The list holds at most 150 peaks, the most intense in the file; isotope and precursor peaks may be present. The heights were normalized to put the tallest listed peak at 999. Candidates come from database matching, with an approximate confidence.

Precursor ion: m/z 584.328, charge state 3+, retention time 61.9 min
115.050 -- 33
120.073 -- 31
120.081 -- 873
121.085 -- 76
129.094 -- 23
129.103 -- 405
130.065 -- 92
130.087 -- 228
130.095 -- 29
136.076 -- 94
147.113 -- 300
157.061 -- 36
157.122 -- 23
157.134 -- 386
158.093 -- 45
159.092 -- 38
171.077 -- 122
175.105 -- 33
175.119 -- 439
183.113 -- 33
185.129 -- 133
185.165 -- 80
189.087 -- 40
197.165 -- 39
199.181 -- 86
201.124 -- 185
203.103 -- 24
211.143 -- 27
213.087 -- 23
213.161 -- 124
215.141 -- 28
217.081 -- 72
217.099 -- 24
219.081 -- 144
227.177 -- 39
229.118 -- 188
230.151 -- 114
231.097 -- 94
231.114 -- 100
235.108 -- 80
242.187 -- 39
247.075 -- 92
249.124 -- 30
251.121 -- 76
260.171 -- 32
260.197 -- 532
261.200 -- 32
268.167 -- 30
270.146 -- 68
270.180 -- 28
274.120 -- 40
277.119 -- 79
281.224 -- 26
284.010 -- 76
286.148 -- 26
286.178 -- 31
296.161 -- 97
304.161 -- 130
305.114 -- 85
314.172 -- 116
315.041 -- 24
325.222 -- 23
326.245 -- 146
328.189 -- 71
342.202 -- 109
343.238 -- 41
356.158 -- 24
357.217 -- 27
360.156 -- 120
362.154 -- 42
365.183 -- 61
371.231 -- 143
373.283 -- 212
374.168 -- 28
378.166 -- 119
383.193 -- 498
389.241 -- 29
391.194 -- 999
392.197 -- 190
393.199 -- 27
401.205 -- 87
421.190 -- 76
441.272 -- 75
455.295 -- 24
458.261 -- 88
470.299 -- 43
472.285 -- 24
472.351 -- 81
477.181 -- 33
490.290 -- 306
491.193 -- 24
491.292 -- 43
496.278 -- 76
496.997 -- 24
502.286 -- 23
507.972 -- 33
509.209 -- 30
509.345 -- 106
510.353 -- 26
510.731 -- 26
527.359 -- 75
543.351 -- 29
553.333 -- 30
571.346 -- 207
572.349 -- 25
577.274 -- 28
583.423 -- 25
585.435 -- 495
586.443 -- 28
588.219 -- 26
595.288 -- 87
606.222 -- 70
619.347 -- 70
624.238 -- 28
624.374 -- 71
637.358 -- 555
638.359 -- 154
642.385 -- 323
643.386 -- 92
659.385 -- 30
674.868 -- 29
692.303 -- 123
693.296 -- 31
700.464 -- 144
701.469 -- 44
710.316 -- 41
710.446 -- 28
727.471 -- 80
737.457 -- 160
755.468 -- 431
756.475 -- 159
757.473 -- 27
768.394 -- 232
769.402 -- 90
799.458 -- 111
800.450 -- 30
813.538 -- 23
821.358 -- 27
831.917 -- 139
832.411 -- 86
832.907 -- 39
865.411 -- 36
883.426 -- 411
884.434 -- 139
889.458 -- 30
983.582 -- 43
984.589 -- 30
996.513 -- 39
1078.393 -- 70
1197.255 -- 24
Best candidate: ALTKLDILDMFTEIK 0.99
Source protein: Adenylosuccinate synthetase isozyme 2 (ADSS2, P30520) | Location: 359-373
Peak identities:
120.081: Imm-F
121.085: Imm-F 13C
129.103: y1-H2O
130.087: y1-NH3
147.113: y1
157.134: a2
185.129: b2
199.181: int. IL-CO
201.124: int. LD-CO
203.103: int. TE-CO
213.087: int. TE-H2O
215.141: int. LT
219.081: int. DM-CO
227.177: int. IL
229.118: int. LD
230.151: int. TK
231.097: int. TE
231.114: int. FT-H2O
242.187: y2-H2O
247.075: int. DM
249.124: int. FT
260.197: y2
261.200: y2 13C
268.167: b3-H2O
286.178: b3
342.202: int. LDI
343.238: int. LTK
357.217: int. KLD
360.156: int. FTE-H2O
371.231: y3-H2O
378.166: int. FTE
389.241: y3
458.261: int. TKLD
470.299: int. KLDI
490.290: y4
491.292: y4 13C
509.209: int. MFTE
509.345: b5-H2O
510.353: b5-H2O 13C
527.359: b5
619.347: y5-H2O
624.374: b6-H2O
637.358: y5
638.359: y5 13C
642.385: b6
643.386: b6 13C
727.471: a7
737.457: b7-H2O
755.468: b7
756.475: b7 13C
757.473: b7 13C2
768.394: y6
769.402: y6 13C
865.411: y7-H2O
883.426: y7
884.434: y7 13C
983.582: b9
984.589: b9 13C
996.513: y8

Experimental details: Sample organism: Homo sapiens. These are HCD spectra.